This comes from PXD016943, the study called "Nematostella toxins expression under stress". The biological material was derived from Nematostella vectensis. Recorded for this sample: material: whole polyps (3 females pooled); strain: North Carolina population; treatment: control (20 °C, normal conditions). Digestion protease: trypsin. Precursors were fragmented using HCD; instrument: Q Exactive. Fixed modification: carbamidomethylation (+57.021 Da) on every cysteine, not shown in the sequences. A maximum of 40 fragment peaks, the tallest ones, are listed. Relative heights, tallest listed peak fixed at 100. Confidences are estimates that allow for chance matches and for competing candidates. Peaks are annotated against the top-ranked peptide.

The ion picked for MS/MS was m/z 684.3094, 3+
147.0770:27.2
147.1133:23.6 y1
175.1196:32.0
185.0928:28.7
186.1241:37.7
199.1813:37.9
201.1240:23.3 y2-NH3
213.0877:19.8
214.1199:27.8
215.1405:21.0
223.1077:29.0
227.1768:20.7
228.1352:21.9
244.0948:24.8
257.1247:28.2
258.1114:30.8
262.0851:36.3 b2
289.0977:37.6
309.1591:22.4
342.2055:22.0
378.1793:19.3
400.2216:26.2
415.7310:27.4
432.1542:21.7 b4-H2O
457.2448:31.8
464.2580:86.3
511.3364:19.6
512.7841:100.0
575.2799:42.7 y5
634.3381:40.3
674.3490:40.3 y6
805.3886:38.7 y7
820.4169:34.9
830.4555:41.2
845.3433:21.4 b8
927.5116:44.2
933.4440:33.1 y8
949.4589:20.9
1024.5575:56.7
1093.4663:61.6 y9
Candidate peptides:
1. TCTSPPNSICQMVNNEAK | 0.90
Modified residues: only the fixed ones; Calculated monoisotopic mass: 2049.8918 Da; Error: +7.1 ppm; Matched intensity: 25%; Backbone bonds with an ion: 8 of 17; Source protein: Kazal-like domain-containing protein (NEMVEDRAFT_v1g39845, A7S1Y9); Species: Nematostella vectensis